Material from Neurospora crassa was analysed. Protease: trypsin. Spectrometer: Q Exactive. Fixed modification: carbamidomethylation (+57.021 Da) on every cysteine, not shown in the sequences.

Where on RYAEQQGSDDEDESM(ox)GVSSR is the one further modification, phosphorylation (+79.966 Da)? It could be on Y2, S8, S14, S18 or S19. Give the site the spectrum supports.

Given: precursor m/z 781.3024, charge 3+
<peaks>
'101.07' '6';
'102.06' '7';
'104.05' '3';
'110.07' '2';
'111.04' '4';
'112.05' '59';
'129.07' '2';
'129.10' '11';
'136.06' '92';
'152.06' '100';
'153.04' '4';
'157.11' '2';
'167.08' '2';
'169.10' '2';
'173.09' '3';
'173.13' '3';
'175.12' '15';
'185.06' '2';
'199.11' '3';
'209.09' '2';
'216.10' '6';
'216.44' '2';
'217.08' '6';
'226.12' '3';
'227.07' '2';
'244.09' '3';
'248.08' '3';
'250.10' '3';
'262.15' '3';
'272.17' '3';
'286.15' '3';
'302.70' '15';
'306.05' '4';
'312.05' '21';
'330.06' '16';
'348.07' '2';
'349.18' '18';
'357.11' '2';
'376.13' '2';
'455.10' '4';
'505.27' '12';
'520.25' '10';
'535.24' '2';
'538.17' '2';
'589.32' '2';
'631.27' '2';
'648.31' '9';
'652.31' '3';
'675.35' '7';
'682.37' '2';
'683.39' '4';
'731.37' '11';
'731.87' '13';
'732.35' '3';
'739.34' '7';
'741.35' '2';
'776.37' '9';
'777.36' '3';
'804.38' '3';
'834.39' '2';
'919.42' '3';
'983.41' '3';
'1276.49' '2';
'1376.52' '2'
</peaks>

Localized to S8: RYAEQQGS(ph)DDEDESM(ox)GVSSR. The assignment to S8 agrees with b4 at 520.25, b5 at 648.31 and b6 at 776.37, while the assignment to Y2 does not. The site that agrees with y7 at 739.34 and y9 at 983.41 is S8 and not S14. y3 at 349.18, y5 at 505.27 and y7 at 739.34: consistent with S8, not with S18.

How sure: 0.99
Identified fragments:
y3	349.18
y1	175.12
y5	505.27
b4	520.25
b6	776.37
b5	648.31
y7-CH4SO	675.35
y7	739.34
E immonium	102.06
Q immonium	101.07
y9-CH4SO	919.42
y6	652.31
M immonium	104.05
y8-CH4SO	804.38
y2	262.15
y9	983.41
y1-H2O	157.11